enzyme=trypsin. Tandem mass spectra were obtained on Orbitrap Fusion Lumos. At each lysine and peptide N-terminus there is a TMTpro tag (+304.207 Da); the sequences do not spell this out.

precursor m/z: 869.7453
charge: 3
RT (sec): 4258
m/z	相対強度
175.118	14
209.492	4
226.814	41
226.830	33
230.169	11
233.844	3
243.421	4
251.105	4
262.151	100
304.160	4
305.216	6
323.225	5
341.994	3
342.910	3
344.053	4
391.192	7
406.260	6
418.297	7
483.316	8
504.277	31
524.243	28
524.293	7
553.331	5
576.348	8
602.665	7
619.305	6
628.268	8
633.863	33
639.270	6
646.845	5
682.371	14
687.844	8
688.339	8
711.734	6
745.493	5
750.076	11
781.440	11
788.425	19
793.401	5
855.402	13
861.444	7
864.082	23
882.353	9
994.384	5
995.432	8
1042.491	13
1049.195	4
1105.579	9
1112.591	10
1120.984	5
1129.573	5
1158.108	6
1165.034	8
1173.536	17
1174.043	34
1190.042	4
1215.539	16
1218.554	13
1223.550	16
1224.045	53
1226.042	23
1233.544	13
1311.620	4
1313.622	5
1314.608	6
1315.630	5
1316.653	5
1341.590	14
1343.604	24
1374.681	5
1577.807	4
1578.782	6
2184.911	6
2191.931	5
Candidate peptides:
  TFEVLATNGDTHLGGEDFDSR and a sodium ion in place of a proton (+21.982 Da), position not fixed by the fragments (confidence 0.90)
Measured neutral mass: 2606.214 Da
Ion assignments:
175.118: y1
262.151: y2
524.243: y4
639.270: y5
882.353: y8
995.432: y9
1233.544: y11
406.260: b1
553.331: b2
682.371: b3
781.440: b4
1374.681: b10
1042.491: b17(2+)
1173.536: b19(2+)
1215.539: y11-H2O
2184.911: y20-NH3
1165.034: b19-NH3(2+)
305.216: tag ion
1174.043: b19(2+) M+1